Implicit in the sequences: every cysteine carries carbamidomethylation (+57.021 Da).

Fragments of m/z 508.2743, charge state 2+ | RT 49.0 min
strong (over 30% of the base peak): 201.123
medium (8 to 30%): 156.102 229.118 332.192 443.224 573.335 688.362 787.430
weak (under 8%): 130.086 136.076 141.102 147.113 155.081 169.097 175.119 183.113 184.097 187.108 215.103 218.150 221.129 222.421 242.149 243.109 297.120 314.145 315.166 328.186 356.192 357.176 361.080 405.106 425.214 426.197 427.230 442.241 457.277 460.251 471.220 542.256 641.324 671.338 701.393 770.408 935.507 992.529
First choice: DIVDIQNAK
Estimated probability: 0.99
Other contenders: -
Modified residues: none | Elemental formula: C43H74N12O16 | Mass error: -0.5 ppm | Share of listed intensity explained: 81% | Backbone bonds with an ion: 7 of 8 | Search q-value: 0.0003 | Taxon: Cajanus cajan | Precursor neutral mass: 1014.534 Da
Peak labels: 130.086 [y1-NH3] | 147.113 [y1] | 187.108 [internal VD-CO] | 201.123 [a2] | 215.103 [internal VD] | 218.150 [y2] | 229.118 [b2] | 242.149 [internal IQ] | 243.109 [internal QN] | 314.145 [internal QNA] | 315.166 [y3-NH3] | 328.186 [b3] | 332.192 [y3] | 356.192 [internal IQN] | 357.176 [internal DIQ] | 427.230 [internal IQNA] | 442.241 [y4-H2O] | 443.224 [y4-NH3] | 460.251 [y4] | 471.220 [internal DIQN] | 573.335 [y5] | 671.338 [y6-NH3] | 688.362 [y6] | 770.408 [y7-NH3] | 787.430 [y7]

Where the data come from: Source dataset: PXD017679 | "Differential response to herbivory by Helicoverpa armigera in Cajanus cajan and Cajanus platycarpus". The sample under study is from Cajanus cajan. Sample details: material: leaf. The sample was digested using trypsin. Recorded on Q Exactive HF.